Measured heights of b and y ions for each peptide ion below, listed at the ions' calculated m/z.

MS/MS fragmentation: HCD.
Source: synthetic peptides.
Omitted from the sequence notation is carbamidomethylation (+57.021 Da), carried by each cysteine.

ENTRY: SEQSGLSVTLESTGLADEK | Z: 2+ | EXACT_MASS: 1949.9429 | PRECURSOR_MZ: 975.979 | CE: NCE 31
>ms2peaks
147.113|99% [y1] 217.082|44% [b2] 276.155|64% [y2] 345.140|96% [b3]
391.182|35% [y3] 462.219|97% [y4] 489.194|63% [b5] 575.304|37% [y5]
582.293|9% [y11 2+] 602.278|53% [b6] 632.325|51% [y6] 689.310|16% [b7]
731.885|19% [y14 2+] 733.373|27% [y7] 803.912|13% [y16 2+] 820.405|94% [y8]
889.426|8% [b9] 932.463|62% [y18 2+] 949.447|97% [y9] 1002.510|2% [b10]
1062.531|59% [y10] 1131.553|6% [b11] 1163.579|100% [y11] 1262.647|62% [y12]
1349.679|68% [y13] 1519.785|35% [y15] 1560.775|5% [b16] 1606.817|17% [y16]
//

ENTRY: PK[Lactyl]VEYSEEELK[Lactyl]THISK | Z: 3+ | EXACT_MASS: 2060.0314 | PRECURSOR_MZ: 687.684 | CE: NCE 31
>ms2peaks
147.113|16% [y1] 234.145|14% [y2] 298.176|14% [b2] 347.229|8% [y3]
397.245|16% [b3] 449.771|2% [y7 2+] 453.216|5% [b7 2+] 526.287|13% [b4]
582.259|1% [b9 2+] 585.336|11% [y5] 638.801|4% [b10 2+] 689.350|100% [b5]
768.383|3% [y12 2+] 776.383|1% [b6] 785.452|13% [y6] 832.904|2% [y13 2+]
857.912|1% [b13 2+] 882.439|1% [y14 2+] 898.536|4% [y7] 905.425|5% [b7]
1027.578|8% [y8] 1034.468|4% [b8] 1163.510|1% [b9] 1372.695|2% [y11]
//

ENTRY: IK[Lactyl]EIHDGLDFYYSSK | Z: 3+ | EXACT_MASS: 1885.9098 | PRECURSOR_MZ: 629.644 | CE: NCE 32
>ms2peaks
147.113|85% [y1] 234.145|42% [y2] 242.624|3% [y4 2+] 314.207|60% [b2]
321.177|73% [y3] 324.155|5% [y5 2+] 347.200|23% [b5 2+] 397.690|6% [y6 2+]
404.714|32% [b6 2+] 433.224|68% [b7 2+] 443.250|61% [b3] 455.203|3% [y7 2+]
484.240|90% [y4] 489.766|5% [b8 2+] 540.256|7% [y9 2+] 547.280|63% [b9 2+]
556.334|11% [b4] 620.814|32% [b10 2+] 647.304|41% [y5] 666.299|60% [y11 2+]
693.393|6% [b5] 722.841|30% [y12 2+] 787.362|34% [y13 2+] 794.372|36% [y6]
808.420|7% [b6] 827.393|4% [b13 2+] 865.441|27% [b7] 887.420|100% [y14 2+]
909.399|58% [y7] 978.525|4% [b8] 1022.483|9% [y8] 1079.504|19% [y9]
1093.552|39% [b9] 1194.531|33% [y10] 1240.621|11% [b10] 1331.590|15% [y11]
1403.684|5% [b11] 1444.674|10% [y12]
//

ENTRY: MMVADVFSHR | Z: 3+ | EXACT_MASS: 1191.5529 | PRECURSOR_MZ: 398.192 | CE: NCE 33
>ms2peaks
156.593|3% [y2 2+] 175.119|100% [y1] 200.109|3% [y3 2+] 263.088|22% [b2]
273.643|6% [y4 2+] 312.178|18% [y2] 323.177|5% [y5 2+] 362.157|8% [b3]
380.690|8% [y6 2+] 399.210|76% [y3] 416.209|7% [y7 2+] 465.743|2% [y8 2+]
546.278|91% [y4] 548.221|3% [b5] 645.347|60% [y5] 760.374|57% [y6]
831.411|78% [y7] 930.479|9% [y8]
//

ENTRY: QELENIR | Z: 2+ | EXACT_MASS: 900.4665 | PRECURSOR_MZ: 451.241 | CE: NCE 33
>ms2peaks
175.119|100% [y1] 288.203|14% [y2] 402.246|9% [y3] 531.289|11% [y4]
644.373|32% [y5] 773.415|23% [y6]
//

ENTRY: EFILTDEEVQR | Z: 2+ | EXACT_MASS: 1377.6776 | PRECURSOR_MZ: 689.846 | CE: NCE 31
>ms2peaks
175.119|42% [y1] 277.118|100% [b2] 303.178|17% [y2] 388.183|1% [y6 2+]
390.202|18% [b3] 402.246|17% [y3] 438.707|1% [y7 2+] 495.249|1% [y8 2+]
531.289|13% [y4] 660.331|22% [y5] 719.361|4% [b6] 775.358|53% [y6]
876.406|74% [y7] 989.490|67% [y8] 1076.515|1% [b9] 1102.574|19% [y9]
1249.642|1% [y10]
//

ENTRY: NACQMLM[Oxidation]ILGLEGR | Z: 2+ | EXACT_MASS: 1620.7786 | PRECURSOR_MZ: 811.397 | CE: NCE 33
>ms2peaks
175.119|100% [y1] 186.087|31% [b2] 232.140|41% [y2] 346.118|37% [b3]
361.183|39% [y3] 531.289|88% [y5] 644.373|54% [y6] 757.457|32% [y7]
904.492|32% [y8] 1017.576|18% [y9]
//

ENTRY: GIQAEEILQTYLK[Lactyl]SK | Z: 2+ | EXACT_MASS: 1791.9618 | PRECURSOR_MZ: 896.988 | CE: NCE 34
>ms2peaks
147.113|19% [y1] 171.113|44% [b2] 234.145|48% [y2] 299.171|95% [b3]
370.208|28% [b4] 434.261|100% [y3] 499.251|15% [b5] 547.345|53% [y4]
628.294|27% [b6] 710.408|48% [y5] 741.378|16% [b7] 811.456|70% [y6]
854.462|10% [b8] 939.515|53% [y7] 1052.599|93% [y8] 1165.683|38% [y9]
1246.631|4% [b11] 1294.725|42% [y10] 1423.768|30% [y11] 1494.805|32% [y12]
1622.864|4% [y13]
//

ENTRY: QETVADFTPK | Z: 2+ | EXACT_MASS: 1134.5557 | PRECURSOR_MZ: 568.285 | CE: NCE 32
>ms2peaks
147.113|29% [y1] 244.166|100% [y2] 258.108|21% [b2] 304.158|4% [y5 2+]
345.213|15% [y3] 359.156|5% [b3] 389.211|5% [y7 2+] 439.735|1% [y8 2+]
492.282|21% [y4] 504.256|1% [y9 2+] 607.309|21% [y5] 678.346|75% [y6]
777.414|16% [y7] 791.357|1% [b7] 878.462|20% [y8] 892.405|1% [b8]
1007.504|5% [y9]
//

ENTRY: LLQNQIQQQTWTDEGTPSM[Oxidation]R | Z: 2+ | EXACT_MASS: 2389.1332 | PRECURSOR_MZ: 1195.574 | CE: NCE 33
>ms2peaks
175.119|32% [y1] 227.175|21% [b2] 355.234|32% [b3] 469.277|28% [b4]
506.239|100% [y4] 597.336|47% [b5] 664.308|56% [y6] 793.351|39% [y7]
908.378|39% [y8] 1009.425|22% [y9] 1296.552|54% [y11] 1424.611|18% [y12]
1552.670|27% [y13] 1680.728|36% [y14]
//

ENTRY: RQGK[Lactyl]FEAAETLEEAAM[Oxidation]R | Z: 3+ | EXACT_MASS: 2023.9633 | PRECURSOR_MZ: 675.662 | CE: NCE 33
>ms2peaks
175.119|57% [y1] 322.154|11% [y2] 393.191|25% [y3] 409.711|20% [b6 2+]
445.230|42% [b7 2+] 464.229|42% [y4] 480.749|31% [b8 2+] 542.305|36% [b4]
545.270|23% [b9 2+] 593.271|40% [y5] 595.794|27% [b10 2+] 689.373|24% [b5]
722.314|100% [y6] 818.416|57% [b6] 835.398|53% [y7] 889.453|77% [b7]
936.445|32% [y8] 960.490|70% [b8] 1065.488|26% [y9] 1089.532|81% [b9]
1190.580|36% [b10] 1303.664|10% [b11]
//

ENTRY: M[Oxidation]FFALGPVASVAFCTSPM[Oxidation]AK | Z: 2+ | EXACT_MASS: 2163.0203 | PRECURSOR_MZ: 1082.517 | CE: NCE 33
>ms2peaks
147.113|15% [y1] 295.111|44% [b2] 442.180|100% [b3] 462.238|26% [y4]
513.217|42% [b4] 549.270|10% [y5] 1538.734|20% [y15]
//

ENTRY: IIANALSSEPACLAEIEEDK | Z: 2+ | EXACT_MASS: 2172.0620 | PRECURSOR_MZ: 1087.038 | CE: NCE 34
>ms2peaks
147.113|6% [y1] 227.175|28% [b2] 262.140|8% [y2] 298.213|13% [b3]
391.182|7% [y3] 412.255|15% [b4] 483.293|34% [b5] 520.225|18% [y4]
596.377|4% [b6] 633.309|22% [y5] 637.800|3% [y11 2+] 762.352|20% [y6]
833.389|25% [y7] 946.473|12% [y8] 1106.503|14% [y9] 1177.541|5% [y10]
1274.593|100% [y11] 1403.636|13% [y12] 1490.668|22% [y13] 1577.700|40% [y14]
1690.784|13% [y15] 1761.821|5% [y16] 1875.864|2% [y17] 1946.901|2% [y18]
//

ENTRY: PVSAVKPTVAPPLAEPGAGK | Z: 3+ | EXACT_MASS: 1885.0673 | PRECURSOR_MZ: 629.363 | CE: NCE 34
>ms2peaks
147.113|10% [y1] 197.128|32% [b2] 204.134|10% [y2] 215.126|1% [y5 2+]
275.171|5% [y3] 284.160|16% [b3] 332.193|2% [y4] 340.211|1% [b7 2+]
355.198|24% [b4] 390.734|2% [b8 2+] 420.235|39% [y9 2+] 429.246|95% [y5]
454.266|22% [b5] 468.761|100% [y10 2+] 475.787|4% [b10 2+] 524.313|4% [b11 2+]
558.288|8% [y6] 582.361|7% [b6] 629.325|36% [y7] 679.414|4% [b7]
716.912|3% [y15 2+] 742.409|16% [y8] 780.461|4% [b8] 839.462|76% [y9]
845.480|4% [y18 2+] 879.530|7% [b9] 936.515|70% [y10] 950.567|32% [b10]
1007.552|11% [y11] 1106.620|2% [y12] 1207.668|2% [y13] 1304.721|20% [y14]
//